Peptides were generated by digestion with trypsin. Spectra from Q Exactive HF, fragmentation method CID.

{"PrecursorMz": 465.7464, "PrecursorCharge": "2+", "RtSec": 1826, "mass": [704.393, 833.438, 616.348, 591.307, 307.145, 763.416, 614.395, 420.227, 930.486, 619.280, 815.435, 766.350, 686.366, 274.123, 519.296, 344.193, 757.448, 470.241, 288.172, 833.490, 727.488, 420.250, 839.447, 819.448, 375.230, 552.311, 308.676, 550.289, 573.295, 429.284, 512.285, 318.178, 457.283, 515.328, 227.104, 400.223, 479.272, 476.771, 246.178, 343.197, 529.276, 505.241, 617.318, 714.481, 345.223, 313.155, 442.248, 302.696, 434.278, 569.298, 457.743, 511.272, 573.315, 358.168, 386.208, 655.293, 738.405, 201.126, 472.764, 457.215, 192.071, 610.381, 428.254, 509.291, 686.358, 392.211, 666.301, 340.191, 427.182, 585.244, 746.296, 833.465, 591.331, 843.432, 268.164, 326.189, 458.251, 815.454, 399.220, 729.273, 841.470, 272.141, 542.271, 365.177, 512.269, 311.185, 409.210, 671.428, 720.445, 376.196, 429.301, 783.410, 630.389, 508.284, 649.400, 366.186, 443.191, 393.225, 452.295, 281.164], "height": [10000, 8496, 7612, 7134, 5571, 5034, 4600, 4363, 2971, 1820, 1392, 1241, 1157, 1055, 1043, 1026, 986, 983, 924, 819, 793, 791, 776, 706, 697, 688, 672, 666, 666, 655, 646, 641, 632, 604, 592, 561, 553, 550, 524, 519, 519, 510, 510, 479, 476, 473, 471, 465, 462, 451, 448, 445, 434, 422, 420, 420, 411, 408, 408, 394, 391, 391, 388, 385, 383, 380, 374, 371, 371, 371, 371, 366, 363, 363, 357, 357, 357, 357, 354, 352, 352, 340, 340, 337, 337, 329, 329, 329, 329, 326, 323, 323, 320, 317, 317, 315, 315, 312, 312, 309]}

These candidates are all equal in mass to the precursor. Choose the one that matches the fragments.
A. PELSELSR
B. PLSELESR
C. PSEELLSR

Result: A, PELSELSR. Matching b and y ions: 6 for A, 1 for B and 2 for C.

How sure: strong, 85%
Ion assignments:
mz,ion
375.23,y3
591.31,y5
704.39,y6
833.44,y7
227.10,b2
340.19,b3
573.30,y5-18
344.19,y6-17(2+)
815.44,y7-18
409.21,b4-18
930.49,precursor